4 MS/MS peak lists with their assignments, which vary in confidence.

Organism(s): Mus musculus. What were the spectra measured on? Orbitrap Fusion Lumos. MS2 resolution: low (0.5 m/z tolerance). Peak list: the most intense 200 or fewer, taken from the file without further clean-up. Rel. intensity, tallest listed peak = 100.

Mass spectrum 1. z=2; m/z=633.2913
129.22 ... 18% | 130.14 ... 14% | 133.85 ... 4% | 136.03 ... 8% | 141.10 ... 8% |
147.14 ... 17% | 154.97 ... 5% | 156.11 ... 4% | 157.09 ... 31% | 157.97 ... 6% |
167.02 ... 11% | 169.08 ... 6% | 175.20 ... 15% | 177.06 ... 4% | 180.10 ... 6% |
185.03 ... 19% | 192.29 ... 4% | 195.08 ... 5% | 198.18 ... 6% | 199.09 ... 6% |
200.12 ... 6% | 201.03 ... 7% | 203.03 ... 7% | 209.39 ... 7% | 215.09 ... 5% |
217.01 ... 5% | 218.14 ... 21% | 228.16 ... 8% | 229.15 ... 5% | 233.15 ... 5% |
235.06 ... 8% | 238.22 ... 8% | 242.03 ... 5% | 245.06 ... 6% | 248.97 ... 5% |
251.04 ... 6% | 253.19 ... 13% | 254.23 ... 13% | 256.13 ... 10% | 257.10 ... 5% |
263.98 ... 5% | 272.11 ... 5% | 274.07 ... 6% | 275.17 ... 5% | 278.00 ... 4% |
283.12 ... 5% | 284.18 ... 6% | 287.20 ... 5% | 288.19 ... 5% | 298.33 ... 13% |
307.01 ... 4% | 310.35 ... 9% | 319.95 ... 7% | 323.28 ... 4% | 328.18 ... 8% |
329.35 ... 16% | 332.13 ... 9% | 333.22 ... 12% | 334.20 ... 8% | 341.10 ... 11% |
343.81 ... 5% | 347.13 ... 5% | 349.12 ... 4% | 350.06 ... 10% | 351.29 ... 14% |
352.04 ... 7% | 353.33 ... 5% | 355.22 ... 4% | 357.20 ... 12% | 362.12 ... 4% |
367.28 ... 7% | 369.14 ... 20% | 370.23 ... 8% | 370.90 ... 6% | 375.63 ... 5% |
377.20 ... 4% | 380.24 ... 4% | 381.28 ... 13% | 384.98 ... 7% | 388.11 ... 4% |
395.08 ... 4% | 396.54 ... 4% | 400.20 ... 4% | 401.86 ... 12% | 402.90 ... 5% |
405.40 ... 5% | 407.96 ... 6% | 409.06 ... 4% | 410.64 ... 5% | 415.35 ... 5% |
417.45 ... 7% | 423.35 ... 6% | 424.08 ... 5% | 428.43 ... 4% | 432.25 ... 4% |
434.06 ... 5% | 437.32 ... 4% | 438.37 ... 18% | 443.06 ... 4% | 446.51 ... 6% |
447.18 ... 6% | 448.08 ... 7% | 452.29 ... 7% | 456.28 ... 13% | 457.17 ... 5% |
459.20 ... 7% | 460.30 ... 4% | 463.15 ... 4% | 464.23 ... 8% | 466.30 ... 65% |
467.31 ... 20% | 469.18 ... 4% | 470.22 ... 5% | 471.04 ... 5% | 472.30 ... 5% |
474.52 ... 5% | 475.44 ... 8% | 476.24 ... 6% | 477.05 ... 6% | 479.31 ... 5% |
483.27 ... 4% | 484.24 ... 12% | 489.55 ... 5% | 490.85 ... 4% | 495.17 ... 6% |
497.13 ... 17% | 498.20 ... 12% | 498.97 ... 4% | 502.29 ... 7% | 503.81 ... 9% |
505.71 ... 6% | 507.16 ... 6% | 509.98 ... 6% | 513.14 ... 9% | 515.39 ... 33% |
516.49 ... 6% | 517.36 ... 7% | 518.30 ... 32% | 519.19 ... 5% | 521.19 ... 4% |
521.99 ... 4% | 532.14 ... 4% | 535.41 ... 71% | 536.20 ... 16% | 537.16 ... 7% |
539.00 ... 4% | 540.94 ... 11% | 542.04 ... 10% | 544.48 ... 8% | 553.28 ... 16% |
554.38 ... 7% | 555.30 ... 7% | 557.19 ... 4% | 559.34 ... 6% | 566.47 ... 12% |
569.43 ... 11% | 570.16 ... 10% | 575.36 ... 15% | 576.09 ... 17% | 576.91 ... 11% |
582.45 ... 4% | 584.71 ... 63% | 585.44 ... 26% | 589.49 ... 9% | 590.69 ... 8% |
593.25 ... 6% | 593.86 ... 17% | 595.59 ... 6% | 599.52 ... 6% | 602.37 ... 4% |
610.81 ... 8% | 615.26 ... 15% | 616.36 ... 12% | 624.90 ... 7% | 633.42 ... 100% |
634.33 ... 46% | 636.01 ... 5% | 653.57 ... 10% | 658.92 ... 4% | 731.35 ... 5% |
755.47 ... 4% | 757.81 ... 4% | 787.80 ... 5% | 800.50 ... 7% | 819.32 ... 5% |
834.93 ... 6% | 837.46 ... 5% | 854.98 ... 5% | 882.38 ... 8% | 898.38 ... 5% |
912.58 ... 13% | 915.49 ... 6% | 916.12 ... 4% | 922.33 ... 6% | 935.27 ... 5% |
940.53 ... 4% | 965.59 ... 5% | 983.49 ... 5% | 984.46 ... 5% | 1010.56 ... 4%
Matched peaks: {"147.14": "y1 +K", "218.14": "y2 +A", "347.13": "y3 +E", "515.39": "y5 +PA", "1010.56": "y9", "185.03": "b2 +SP", "256.13": "b3 +A", "456.28": "b5 +EA", "200.12": "y2-H2O", "912.58": "y9-H3PO4", "983.49": "y10-H3PO4", "167.02": "b2-H2O", "238.22": "b3-H2O", "157.09": "a2", "228.16": "a3", "584.71": "p-H3PO4++", "457.17": "b5 13C", "516.49": "y5 13C"}
Rank 1: SPAEAKS[Phospho]PAEAK
ID confidence: confident

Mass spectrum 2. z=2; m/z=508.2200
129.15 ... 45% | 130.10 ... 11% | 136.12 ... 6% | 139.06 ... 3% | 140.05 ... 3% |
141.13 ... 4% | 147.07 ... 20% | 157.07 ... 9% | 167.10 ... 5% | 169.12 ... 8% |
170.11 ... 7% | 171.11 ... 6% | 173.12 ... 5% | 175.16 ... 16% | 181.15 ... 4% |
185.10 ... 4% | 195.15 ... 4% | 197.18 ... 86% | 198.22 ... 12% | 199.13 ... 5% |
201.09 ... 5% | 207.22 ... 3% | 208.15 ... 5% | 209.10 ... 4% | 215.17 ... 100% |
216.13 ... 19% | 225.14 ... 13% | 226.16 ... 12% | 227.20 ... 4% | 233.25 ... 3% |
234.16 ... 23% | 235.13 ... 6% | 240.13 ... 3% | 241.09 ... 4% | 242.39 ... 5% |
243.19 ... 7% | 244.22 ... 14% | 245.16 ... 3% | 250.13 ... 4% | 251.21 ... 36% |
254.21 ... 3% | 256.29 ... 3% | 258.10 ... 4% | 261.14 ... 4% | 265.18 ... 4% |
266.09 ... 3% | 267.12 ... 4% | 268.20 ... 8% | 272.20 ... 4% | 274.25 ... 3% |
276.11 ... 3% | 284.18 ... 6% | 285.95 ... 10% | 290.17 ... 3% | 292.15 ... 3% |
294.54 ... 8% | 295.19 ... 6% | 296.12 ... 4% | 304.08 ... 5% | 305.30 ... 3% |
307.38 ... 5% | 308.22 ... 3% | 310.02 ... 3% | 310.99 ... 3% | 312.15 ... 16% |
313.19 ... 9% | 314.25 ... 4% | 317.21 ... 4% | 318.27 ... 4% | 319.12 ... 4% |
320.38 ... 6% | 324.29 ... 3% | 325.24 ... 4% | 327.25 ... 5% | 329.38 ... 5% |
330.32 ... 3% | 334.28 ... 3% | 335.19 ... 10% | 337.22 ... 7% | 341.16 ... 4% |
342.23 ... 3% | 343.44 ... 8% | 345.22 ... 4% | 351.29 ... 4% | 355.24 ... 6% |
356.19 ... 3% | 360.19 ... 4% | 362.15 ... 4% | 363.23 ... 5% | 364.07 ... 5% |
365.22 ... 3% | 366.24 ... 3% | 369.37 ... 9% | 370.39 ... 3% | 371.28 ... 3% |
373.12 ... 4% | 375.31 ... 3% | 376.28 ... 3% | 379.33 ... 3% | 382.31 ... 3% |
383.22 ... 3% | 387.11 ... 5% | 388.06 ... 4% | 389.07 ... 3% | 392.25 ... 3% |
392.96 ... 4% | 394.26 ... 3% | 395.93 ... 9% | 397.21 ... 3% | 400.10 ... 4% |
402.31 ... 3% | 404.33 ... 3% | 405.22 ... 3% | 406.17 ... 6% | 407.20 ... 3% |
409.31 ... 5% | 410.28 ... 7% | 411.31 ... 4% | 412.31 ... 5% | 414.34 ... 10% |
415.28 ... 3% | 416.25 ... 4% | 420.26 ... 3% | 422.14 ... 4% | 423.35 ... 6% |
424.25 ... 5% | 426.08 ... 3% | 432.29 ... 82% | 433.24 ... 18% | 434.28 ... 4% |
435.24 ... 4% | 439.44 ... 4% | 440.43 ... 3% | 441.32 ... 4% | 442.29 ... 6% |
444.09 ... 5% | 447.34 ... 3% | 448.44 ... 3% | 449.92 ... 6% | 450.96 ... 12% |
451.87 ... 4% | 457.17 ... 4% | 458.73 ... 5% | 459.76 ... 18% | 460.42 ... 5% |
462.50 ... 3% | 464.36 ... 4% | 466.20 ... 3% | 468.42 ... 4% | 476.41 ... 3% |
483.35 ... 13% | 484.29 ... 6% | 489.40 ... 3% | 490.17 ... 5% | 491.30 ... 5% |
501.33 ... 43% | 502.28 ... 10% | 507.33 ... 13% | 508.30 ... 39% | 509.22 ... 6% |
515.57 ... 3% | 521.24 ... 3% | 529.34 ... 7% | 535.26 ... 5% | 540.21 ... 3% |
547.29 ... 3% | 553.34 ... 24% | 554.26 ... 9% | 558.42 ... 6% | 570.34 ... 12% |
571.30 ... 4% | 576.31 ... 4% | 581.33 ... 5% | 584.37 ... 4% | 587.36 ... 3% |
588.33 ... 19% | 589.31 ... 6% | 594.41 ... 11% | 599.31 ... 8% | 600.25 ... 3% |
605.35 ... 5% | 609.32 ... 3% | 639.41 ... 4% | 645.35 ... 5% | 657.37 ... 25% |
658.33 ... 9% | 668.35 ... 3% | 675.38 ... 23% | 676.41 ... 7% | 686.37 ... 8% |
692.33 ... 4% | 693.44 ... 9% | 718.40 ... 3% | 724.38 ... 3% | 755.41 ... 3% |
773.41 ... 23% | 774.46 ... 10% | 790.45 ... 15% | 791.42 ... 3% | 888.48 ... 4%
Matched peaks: {"147.07": "y1 +K", "234.16": "y2 +S", "335.19": "y3 +T", "432.29": "y4 +P", "599.31": "y5 +S[Phospho]", "773.41": "y7 +SS", "243.19": "b2 +EI", "129.15": "y1-H2O", "414.34": "y4-H2O", "501.33": "y5-H3PO4", "251.21": "y5-H3PO4++", "588.33": "y6-H3PO4", "675.38": "y7-H3PO4", "225.14": "b2-H2O", "312.15": "b3-H2O", "215.17": "a2", "433.24": "y4 13C", "502.28": "y5-H3PO4 13C", "589.31": "y6-H3PO4 13C", "600.25": "y5 13C", "676.41": "y7-H3PO4 13C", "774.46": "y7 13C"}
Rank 1: EISSS[Phospho]PTSK
ID confidence: fairly confident

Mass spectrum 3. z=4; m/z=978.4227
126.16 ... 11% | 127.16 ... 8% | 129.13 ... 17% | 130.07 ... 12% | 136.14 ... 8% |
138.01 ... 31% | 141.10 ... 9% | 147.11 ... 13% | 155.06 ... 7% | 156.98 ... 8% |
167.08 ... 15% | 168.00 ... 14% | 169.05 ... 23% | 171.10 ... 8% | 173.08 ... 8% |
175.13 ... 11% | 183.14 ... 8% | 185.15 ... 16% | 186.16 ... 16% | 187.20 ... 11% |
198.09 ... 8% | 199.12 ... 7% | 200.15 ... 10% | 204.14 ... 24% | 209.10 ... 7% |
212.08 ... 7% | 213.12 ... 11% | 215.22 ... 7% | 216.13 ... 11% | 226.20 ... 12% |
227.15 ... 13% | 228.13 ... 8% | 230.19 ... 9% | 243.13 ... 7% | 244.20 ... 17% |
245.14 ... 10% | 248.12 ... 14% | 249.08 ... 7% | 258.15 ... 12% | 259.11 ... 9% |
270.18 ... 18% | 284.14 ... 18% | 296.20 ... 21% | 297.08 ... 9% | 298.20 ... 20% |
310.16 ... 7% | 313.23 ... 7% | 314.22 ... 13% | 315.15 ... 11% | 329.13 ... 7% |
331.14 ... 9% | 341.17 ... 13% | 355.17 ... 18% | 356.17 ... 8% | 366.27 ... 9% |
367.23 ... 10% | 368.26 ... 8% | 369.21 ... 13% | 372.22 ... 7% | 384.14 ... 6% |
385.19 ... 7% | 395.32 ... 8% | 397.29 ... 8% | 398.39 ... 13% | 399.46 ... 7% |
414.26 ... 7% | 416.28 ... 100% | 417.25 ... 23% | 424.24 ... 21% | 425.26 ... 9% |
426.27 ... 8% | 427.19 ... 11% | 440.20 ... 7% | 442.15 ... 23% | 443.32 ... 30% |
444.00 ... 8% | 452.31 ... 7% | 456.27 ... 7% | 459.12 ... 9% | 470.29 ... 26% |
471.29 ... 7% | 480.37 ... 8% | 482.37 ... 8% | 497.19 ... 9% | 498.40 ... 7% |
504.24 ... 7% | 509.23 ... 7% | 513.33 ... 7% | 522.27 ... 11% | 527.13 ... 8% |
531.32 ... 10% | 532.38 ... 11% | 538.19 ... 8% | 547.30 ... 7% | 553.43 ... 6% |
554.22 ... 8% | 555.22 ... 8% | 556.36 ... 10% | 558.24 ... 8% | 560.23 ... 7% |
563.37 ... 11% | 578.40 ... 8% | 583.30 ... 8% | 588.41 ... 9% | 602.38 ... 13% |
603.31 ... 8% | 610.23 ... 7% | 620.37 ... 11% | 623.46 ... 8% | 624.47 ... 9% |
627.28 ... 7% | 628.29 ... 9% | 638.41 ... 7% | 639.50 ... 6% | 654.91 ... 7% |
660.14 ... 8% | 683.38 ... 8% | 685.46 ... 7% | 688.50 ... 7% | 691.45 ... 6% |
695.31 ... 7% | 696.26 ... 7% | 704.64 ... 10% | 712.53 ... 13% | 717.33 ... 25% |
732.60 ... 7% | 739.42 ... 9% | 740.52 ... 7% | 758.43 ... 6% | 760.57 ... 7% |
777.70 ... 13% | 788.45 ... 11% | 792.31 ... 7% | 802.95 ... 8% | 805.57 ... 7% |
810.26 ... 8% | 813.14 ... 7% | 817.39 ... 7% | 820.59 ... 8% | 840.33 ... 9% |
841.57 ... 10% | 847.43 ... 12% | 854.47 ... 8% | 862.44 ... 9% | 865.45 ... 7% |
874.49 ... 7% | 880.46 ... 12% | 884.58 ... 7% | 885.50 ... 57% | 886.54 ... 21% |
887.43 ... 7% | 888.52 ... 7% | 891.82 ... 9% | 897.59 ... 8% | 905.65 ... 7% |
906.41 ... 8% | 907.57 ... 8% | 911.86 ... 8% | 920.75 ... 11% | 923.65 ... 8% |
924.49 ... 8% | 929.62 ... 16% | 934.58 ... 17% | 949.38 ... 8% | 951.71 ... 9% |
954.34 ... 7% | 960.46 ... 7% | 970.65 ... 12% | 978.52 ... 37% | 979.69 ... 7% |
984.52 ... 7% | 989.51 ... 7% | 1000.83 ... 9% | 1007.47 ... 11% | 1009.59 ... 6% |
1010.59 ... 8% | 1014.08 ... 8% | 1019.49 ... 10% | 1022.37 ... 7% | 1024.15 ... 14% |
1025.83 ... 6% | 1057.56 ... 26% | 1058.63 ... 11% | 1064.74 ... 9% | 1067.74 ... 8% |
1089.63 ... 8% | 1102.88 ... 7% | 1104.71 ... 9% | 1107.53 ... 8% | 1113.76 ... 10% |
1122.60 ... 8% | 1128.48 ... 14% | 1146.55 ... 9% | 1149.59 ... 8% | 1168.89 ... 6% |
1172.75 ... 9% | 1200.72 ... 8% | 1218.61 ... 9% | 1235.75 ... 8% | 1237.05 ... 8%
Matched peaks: {"147.11": "y1 +K", "248.12": "y2 +T", "416.28": "y4 +PA", "531.32": "y5 +D", "602.38": "y6 +A", "717.33": "y7 +D", "788.45": "y8 +A", "885.50": "y9 +P", "443.32": "y9++", "1057.56": "y11 +GD", "1128.48": "y12 +A", "920.75": "y21++", "185.15": "b2 +SP", "314.22": "b3 +E", "442.15": "b4 +Q", "739.42": "b7 +PAE", "1113.76": "b21++", "129.13": "y1-H2O", "230.19": "y2-H2O", "513.33": "y5-H2O", "167.08": "b2-H2O", "296.20": "b3-H2O", "424.24": "b4-H2O", "522.27": "b5-NH3", "1235.75": "b25-H3PO4++", "417.25": "y4 13C", "886.54": "y9 13C", "1058.63": "y11 13C"}
Rank 1: SPEQPAESDT[Phospho]PSELELSGHGPAAEASGAAGDPADADPATK
ID confidence: tentative
Competing matches: SPEQPAES[Phospho]DTPSELELSGHGPAAEASGAAGDPADADPATK (doubtful); SPEQPAESDTPSELELS[Phospho]GHGPAAEASGAAGDPADADPATK (doubtful); SPEQPAESDTPS[Phospho]ELELSGHGPAAEASGAAGDPADADPATK (doubtful)
Too few site-determining ions to place the modification firmly.

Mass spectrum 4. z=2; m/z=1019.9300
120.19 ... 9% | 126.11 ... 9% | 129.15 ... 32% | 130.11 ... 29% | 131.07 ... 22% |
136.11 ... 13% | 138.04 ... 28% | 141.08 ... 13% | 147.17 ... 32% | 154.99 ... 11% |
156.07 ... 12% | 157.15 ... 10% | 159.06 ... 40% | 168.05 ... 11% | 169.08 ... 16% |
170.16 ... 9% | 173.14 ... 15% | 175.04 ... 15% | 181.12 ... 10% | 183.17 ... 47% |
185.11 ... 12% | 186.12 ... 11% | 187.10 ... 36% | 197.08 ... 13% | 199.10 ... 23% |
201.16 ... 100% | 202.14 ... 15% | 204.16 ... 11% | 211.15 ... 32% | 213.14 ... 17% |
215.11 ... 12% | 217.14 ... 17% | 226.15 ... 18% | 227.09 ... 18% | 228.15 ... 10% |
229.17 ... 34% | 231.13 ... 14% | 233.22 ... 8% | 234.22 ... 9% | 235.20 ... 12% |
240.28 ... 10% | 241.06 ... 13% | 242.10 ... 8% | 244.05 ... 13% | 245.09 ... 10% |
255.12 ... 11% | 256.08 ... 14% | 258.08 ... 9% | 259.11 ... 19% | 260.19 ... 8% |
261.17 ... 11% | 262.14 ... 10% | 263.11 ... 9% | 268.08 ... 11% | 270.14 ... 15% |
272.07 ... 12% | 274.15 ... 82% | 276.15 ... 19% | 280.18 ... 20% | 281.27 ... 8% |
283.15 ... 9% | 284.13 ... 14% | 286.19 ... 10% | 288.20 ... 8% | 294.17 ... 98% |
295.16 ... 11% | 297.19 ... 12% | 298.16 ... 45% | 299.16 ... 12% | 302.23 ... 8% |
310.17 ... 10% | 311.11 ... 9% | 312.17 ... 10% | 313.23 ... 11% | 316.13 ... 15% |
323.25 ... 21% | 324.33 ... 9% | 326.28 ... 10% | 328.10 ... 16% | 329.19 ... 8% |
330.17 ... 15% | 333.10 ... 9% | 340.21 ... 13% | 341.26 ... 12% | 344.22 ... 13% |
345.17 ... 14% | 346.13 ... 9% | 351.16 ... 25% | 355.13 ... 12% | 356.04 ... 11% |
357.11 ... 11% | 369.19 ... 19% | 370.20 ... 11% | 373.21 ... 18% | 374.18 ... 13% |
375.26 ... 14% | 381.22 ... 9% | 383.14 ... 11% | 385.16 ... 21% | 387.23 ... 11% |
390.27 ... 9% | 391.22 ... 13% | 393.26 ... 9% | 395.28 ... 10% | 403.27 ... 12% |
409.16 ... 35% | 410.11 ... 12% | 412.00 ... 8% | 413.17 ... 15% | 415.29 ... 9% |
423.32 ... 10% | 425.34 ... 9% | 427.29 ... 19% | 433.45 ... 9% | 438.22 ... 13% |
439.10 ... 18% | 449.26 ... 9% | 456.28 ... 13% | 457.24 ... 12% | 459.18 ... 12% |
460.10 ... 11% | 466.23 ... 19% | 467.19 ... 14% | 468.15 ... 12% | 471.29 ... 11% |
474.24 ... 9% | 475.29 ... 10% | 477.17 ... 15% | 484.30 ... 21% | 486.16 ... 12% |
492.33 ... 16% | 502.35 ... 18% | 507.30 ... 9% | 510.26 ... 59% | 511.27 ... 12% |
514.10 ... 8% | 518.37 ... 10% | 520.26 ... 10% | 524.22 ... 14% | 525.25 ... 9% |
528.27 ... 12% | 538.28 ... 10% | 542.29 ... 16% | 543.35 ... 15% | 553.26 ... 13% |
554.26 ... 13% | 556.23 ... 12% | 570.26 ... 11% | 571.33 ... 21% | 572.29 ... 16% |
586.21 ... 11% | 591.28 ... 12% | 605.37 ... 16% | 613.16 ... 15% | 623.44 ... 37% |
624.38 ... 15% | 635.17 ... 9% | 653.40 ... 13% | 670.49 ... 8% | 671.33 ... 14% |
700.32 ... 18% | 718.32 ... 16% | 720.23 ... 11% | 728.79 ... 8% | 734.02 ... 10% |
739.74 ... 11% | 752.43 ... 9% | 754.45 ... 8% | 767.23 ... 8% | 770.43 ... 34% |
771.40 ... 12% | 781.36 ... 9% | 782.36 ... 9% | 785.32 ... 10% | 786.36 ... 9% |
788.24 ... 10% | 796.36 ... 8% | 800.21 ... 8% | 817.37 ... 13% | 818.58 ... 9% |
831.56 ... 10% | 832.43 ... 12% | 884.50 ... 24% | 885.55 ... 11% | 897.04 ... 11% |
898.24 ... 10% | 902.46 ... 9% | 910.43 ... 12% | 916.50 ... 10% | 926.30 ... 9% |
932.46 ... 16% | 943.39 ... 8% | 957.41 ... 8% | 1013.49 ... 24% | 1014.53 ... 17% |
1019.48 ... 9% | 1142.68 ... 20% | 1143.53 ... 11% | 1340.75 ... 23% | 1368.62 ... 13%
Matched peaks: {"147.17": "y1 +K", "294.17": "y2 +F", "409.16": "y3 +D", "510.26": "y4 +T", "623.44": "y5 +L", "770.43": "y6 +F", "884.50": "y7 +N", "1013.49": "y8 +E", "229.17": "b2 +EV", "316.13": "b3 +S", "387.23": "b4 +A", "129.15": "y1-H2O", "276.15": "y2-H2O", "391.22": "y3-H2O", "605.37": "y5-H2O", "752.43": "y6-H2O", "211.15": "b2-H2O", "298.16": "b3-H2O", "369.19": "b4-H2O", "201.16": "a2", "288.20": "a3", "474.24": "a5", "120.19": "imm(F)", "410.11": "y3 13C", "511.27": "y4 13C", "624.38": "y5 13C", "771.40": "y6 13C", "885.55": "y7 13C", "1014.53": "y8 13C"}
Rank 1: EVSADVS[Phospho]EEENFLTDFK
ID confidence: confident